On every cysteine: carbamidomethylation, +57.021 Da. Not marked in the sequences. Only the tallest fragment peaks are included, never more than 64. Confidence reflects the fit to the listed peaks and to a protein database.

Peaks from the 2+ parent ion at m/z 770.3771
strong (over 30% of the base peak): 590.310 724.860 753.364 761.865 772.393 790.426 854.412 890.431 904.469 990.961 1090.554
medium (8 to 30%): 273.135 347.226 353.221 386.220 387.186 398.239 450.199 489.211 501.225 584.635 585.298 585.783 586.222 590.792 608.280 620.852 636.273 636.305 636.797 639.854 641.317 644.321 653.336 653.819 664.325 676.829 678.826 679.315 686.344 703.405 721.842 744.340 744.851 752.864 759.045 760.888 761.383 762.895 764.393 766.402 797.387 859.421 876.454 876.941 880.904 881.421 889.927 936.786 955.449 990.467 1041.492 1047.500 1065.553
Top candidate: FSTNWNSLENSLK (0.99)
PTMs: none | Mass error: +2.0 ppm | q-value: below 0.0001 | Measured neutral mass: 1538.740 Da | Order not shown by the fragments: F1-S2, T3-N4, E9-N10, S11-K13
Assigned peaks:
y3 347.226
b4 450.199
internal-STNW 489.211
y5 590.310
a5 608.280
b5 636.273
y11-H2O^2+ 644.321
y11^2+ 653.336
y6 703.405
p-H2O^2+ 761.383
p-NH3^2+ 761.865
y7 790.426
y8 904.469
y9 1090.554

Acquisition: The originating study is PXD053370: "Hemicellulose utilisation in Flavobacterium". organism=Flavobacterium sp. F52. Sample details: strain: DSM2064 (UW101); material: whole cells; medium: minimal A medium with xyloglucan. The peptides result from digestion with trypsin. Analysis was carried out on Orbitrap Fusion.